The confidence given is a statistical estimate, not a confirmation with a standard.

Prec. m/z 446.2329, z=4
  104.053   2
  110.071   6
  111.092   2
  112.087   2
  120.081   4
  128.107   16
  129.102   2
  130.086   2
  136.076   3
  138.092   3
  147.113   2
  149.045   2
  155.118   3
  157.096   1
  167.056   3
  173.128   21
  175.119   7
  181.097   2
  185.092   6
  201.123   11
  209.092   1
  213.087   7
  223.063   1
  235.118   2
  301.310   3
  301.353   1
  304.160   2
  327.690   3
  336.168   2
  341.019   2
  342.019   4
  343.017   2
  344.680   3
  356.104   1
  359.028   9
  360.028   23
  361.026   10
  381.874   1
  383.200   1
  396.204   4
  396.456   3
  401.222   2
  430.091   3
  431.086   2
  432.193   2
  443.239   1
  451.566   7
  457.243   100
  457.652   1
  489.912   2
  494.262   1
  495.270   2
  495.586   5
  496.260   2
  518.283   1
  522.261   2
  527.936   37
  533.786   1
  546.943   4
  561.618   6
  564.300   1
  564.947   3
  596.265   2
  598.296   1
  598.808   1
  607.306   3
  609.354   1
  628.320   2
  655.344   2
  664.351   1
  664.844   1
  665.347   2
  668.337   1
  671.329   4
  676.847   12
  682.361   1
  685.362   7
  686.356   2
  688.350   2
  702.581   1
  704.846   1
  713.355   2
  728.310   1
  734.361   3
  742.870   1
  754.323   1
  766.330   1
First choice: VTPDPERWLPMRER [almost certain, 99%]
Molecular formula: C78H124N24O22S
Intensity explained: 60%
Bonds covered: 10 of 13
Protein match: Signal recognition particle subunit SRP72 (Srp72, F8VQC1)
Protein's organism: Mus musculus
Order not fixed by the main ion series: P5-E6, P10-R12
Peak annotations:
| m/z | ion |
|---|---|
| 104.053 | imm M |
| 112.087 | imm R-NH3 |
| 173.128 | a_2 |
| 175.119 | y_1 |
| 185.092 | PD-CO internal |
| 201.123 | b_2 |
| 213.087 | PD internal |
| 304.160 | y_2 |
| 336.168 | y_5-NH3(2+) |
| 344.680 | y_5(2+) |
| 381.874 | y_8(3+) |
| 383.200 | PER internal |
| 396.204 | y_12(4+) |
| 396.456 | y_12(4+) iso1 |
| 401.222 | y_6(2+) |
| 443.239 | y_3-NH3 |
| 457.243 | y_10(3+) |
| 494.262 | y_7(2+) |
| 495.586 | y_11(3+) |
| 527.936 | y_12(3+) |
| 561.618 | y_13(3+) |
| 628.320 | y_9-NH3(2+) |
| 671.329 | y_5-NH3 |
| 676.847 | y_10-NH3(2+) |
| 682.361 | PERWL internal |
| 685.362 | y_10(2+) |
| 688.350 | y_5 |
| 734.361 | y_11-NH3(2+) |
| 742.870 | y_11(2+) |

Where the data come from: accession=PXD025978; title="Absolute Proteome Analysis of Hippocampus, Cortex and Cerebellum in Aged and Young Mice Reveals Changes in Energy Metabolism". The sample was prepared from Mus musculus. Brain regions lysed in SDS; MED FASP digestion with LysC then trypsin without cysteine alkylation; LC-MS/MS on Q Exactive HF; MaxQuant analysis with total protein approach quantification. The sample: strain: C57BL/10J; extract: SDS lysate, MED FASP LysC and trypsin digest. Protease: trypsin. Acquired on Q Exactive HF with HCD.